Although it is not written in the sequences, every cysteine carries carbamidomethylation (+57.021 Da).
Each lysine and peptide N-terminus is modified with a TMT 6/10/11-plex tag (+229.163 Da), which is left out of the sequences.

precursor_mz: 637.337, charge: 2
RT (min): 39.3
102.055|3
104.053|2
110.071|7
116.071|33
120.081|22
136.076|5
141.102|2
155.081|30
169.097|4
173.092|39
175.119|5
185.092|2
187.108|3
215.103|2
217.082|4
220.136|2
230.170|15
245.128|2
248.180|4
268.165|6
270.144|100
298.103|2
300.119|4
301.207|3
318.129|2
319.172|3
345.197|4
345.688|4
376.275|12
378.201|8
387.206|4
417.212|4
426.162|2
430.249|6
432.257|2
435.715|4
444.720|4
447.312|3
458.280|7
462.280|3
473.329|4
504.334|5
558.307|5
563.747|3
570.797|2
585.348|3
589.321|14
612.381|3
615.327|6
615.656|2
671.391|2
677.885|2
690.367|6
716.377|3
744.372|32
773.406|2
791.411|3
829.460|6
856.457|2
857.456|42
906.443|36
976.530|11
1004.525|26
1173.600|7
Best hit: AEQGELFPGP [99%]
Molecular formula: C55[13C]4H89N12[15N]O18 | Bond coverage: 9 of 9 | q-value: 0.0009 | Measured neutral mass: 1272.659 Da
Marked peaks:
102.055|3 "immonium E"
104.053|2 "?"
110.071|7 "?"
116.071|33 "y1+"
120.081|22 "immonium F"
136.076|5 "?"
141.102|2 "?"
155.081|30 "y2-H2O+"
169.097|4 "?"
173.092|39 "y2+"
175.119|5 "?"
185.092|2 "?"
187.108|3 "?"
215.103|2 "?"
217.082|4 "?"
220.136|2 "?"
230.170|15 "whole tag"
245.128|2 "int FP"
248.180|4 "?"
268.165|6 "?"
270.144|100 "y3+"
298.103|2 "?"
300.119|4 "?"
301.207|3 "b1+"
318.129|2 "?"
319.172|3 "?"
345.197|4 "?"
345.688|4 "?"
376.275|12 "?"
378.201|8 "?"
387.206|4 "?"
417.212|4 "y4+"
426.162|2 "?"
430.249|6 "b2+"
432.257|2 "?"
435.715|4 "?"
444.720|4 "?"
447.312|3 "?"
458.280|7 "?"
462.280|3 "?"
473.329|4 "?"
504.334|5 "?"
558.307|5 "b3+"
563.747|3 "?"
570.797|2 "?"
585.348|3 "?"
589.321|14 "?"
612.381|3 "?"
615.327|6 "b4+"
615.656|2 "?"
671.391|2 "?"
677.885|2 "?"
690.367|6 "?"
716.377|3 "a5+"
744.372|32 "b5+"
773.406|2 "?"
791.411|3 "?"
829.460|6 "a6+"
856.457|2 "?"
857.456|42 "b6+"
906.443|36 "?"
976.530|11 "a7+"
1004.525|26 "b7+"
1173.600|7 "?"

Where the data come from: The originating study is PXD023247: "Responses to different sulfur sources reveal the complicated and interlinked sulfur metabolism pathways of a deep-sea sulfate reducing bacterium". Organism of origin: Oceanidesulfovibrio marinus. Sample details: run type: fraction series; strain: CS1; material: cells. The sample was digested using trypsin. MS/MS on Q Exactive Plus, fragmentation by HCD.